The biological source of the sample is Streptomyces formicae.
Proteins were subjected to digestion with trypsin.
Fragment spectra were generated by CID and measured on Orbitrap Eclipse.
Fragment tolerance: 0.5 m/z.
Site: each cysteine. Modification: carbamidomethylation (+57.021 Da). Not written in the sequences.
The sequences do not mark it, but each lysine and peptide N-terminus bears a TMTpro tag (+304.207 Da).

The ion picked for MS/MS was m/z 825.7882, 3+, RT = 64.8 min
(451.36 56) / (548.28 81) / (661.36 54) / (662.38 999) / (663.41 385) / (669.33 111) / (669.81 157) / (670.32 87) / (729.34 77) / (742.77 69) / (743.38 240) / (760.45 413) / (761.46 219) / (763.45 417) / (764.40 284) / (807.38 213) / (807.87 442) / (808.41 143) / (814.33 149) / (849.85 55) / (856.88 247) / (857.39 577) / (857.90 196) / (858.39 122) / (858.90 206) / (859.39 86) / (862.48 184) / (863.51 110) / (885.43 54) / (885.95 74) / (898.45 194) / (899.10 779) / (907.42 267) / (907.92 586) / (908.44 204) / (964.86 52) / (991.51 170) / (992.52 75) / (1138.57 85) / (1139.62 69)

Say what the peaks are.
451.36 → y1 +K
662.38 → y3 +PN
763.45 → y4 +T
862.48 → y5 +V
991.51 → y6 +E
1138.57 → y7 +F
858.90 → y13^2+
548.28 → b2 +QD
760.45 → b4 +VI
669.81 → b10^2+
742.77 → b11^2+ +F
807.87 → b12^2+ +E
856.88 → b13^2+ +V
907.92 → b14^2+ +T
898.45 → b14-18^2+
663.41 → y3 isotope
761.46 → b4 isotope
863.51 → y5 isotope
992.52 → y6 isotope
1139.62 → y7 isotope

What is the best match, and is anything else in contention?
* QDVIPGHTNAFEVTPNK: 0.99

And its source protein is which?
Probable cytochrome c oxidase subunit 2 (KY5_2141c, A0A291Q615), residues 225 to 241.

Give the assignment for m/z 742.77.
At m/z 742.77 the ion is b11^2+, which denotes the first 11 residues (QDVIPGHTNAF), charge 2+.